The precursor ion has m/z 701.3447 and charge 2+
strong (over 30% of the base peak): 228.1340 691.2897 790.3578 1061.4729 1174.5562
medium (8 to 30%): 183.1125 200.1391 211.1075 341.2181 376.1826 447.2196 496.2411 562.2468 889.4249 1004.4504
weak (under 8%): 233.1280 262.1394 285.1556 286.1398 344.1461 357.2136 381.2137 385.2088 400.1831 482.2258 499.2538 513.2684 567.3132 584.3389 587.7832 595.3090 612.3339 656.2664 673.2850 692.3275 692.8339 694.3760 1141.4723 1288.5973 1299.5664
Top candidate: LNLGDVVEDANDK
Est. probability: 99%
Modified residues: none | Formula: C58H96N16O24 | Share of listed intensity explained: 92% | Cleavages seen: 11 of 12 | Neutral mass: 1400.675 Da
Peaks accounted for: 200.1391 (a2), 211.1075 (b2-NH3), 228.1340 (b2), 262.1394 (y2), 285.1556 (int(NLG)), 286.1398 (int(LGD)), 341.2181 (b3), 344.1461 (int(VED)), 376.1826 (y3), 381.2137 (b4-NH3), 385.2088 (int(LGDV)), 400.1831 (int(NLGD)), 447.2196 (y4), 496.2411 (b5-NH3), 513.2684 (b5), 562.2468 (y5), 584.3389 (a6), 587.7832 (y11(2+)), 595.3090 (b6-NH3), 612.3339 (b6), 673.2850 (y6-H2O), 691.2897 (y6), 692.8339 (p-NH3(2+)), 694.3760 (b7-NH3), 790.3578 (y7), 889.4249 (y8), 1004.4504 (y9), 1061.4729 (y10), 1174.5562 (y11), 1288.5973 (y12)

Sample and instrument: Species in the dataset: Yarrowia lipolytica and Rhodotorula toruloides. The study tests whether lipid accumulation in nitrogen- or phosphorus-limited oleaginous yeasts comes from higher lipid biosynthetic flux or from less dilution by growth, using 13C-glucose tracing and quantitative proteomics in Rhodotorula toruloides and Yarrowia lipolytica. These runs are label-free, absolute-quantification proteomics of R. toruloides lysate spiked with the UPS2 standard and fractionated by reverse-phase HPLC. Conditions of this sample: strain: IFO0880; material: cells; method: label-free data-dependent acquisition, Orbitrap Fusion Lumos. Digestion protease: trypsin. Fragmentation type: HCD.